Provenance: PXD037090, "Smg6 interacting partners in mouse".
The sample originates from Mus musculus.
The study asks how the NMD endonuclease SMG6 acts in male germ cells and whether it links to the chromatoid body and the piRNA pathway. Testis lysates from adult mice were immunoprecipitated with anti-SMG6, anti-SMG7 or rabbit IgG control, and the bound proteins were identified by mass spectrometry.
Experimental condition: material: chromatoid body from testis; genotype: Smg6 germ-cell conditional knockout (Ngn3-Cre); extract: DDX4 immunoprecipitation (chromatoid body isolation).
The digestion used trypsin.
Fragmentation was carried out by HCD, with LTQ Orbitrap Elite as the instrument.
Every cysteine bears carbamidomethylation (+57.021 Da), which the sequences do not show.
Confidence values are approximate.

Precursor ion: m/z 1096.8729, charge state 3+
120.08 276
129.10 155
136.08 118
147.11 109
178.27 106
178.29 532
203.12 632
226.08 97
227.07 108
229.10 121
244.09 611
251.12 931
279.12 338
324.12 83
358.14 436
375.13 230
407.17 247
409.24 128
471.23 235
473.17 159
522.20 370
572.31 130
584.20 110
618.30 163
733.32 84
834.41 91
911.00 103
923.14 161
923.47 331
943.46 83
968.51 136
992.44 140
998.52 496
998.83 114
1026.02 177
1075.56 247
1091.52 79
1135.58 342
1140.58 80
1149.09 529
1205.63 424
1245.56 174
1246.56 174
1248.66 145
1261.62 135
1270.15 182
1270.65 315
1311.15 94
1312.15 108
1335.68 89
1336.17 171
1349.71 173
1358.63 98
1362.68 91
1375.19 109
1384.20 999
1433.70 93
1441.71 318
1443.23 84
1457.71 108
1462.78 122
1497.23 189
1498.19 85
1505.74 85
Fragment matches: 147.11 = y1 +K, 409.24 = y3 +YV, 572.31 = y4 +Y, 998.52 = y8, 1135.58 = y9 +H, 1248.66 = y10 +L, 1349.71 = y11 +T, 1462.78 = y12 +L, 911.00 = y15^2 +ETK, 968.51 = y16^2 +D, 1026.02 = y17^2 +D, 1075.56 = y18^2 +V, 1149.09 = y19^2 +F, 1205.63 = y20^2 +I, 1270.15 = y21^2 +E, 1335.68 = y22^2 +M, 1384.20 = y23^2 +P, 1441.71 = y24^2 +D, 1505.74 = y25^2 +Q, 279.12 = b2 +FM, 407.17 = b3 +Q, 522.20 = b4 +D, 129.10 = y1-H2O, 1140.58 = y19-NH3^2, 1375.19 = y23-H2O^2, 1497.23 = y25-NH3^2, 251.12 = a2, 229.10 = int(PM), 244.09 = int(QD), 358.14 = int(PME), 375.13 = int(MQD), 471.23 = int(PMEI), 473.17 = int(DPME), 618.30 = int(PMEIF), 120.08 = imm(F), 136.08 = imm(Y), 1270.65 = y21^2 isotope, 1336.17 = y22^2 isotope
Peptide call: FMQDPMEIFVDDETKLTLHGLQQYYVK
Confidence in the match: 99%
Modifications: none | Formula: C150H226N34O45S2 | Monoisotopic mass: 3287.5883 Da | Protein: Spliceosome RNA helicase Ddx39b (Ddx39b, Q9Z1N5) | Species: Mus musculus | Order taken from the database: F1-M2, E13-K15, G20-Q23, Y25-V26